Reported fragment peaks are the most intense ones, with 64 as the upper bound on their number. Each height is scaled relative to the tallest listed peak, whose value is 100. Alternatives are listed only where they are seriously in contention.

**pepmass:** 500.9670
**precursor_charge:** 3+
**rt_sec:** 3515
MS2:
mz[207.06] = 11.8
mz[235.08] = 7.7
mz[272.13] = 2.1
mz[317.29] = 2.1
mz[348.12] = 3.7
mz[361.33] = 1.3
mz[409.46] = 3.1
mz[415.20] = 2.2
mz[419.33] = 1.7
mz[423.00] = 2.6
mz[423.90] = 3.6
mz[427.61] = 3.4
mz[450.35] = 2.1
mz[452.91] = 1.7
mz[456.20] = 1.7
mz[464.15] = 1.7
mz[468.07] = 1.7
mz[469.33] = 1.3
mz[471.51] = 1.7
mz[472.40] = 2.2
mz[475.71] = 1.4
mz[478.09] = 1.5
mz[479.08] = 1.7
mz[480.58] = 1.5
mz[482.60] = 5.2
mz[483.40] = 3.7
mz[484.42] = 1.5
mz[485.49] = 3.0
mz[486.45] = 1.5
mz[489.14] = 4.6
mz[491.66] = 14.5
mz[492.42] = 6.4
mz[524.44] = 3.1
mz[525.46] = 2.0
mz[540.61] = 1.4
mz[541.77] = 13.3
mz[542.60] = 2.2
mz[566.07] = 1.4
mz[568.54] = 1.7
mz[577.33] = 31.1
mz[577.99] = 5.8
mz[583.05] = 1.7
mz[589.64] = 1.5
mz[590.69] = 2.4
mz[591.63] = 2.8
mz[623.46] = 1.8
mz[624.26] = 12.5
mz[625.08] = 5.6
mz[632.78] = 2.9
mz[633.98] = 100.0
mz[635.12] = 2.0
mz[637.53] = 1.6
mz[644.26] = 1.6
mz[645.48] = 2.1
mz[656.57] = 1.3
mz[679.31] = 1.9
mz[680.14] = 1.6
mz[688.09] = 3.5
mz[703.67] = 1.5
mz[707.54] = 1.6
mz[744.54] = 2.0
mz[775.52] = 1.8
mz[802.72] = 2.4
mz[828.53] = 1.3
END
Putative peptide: SFLALDK(+8.01)ENAIK(+8.01)K(+8.01) (confidence 99%)
PTMs: a heavy SILAC label on K7, a heavy SILAC label on K12 and a heavy SILAC label on K13
Molecular formula: C49[13C]18H113N11[15N]6O20
Calculated monoisotopic mass: 1499.8774 Da
Precursor error: +1.2 ppm
Matched intensity: 52%
Bonds covered: 4 of 12
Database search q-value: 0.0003
From protein: Glutamyl-tRNA(Gln) amidotransferase subunit A (gatA, A6QIC8)
Taxon: Staphylococcus aureus
Observed mass: 1499.879 Da
Peak labels: a2 (207.06) | b2 (235.08) | b3 (348.12) | y8²⁺ (485.49) | y9²⁺ (541.77) | y10²⁺ (577.33) | y11²⁺ (633.98)

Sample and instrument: Derived from Staphylococcus aureus subsp. aureus str. Newman. Protease used: trypsin. Fragmentation: CID. Fragment masses are of low resolution, good to about 0.5 m/z.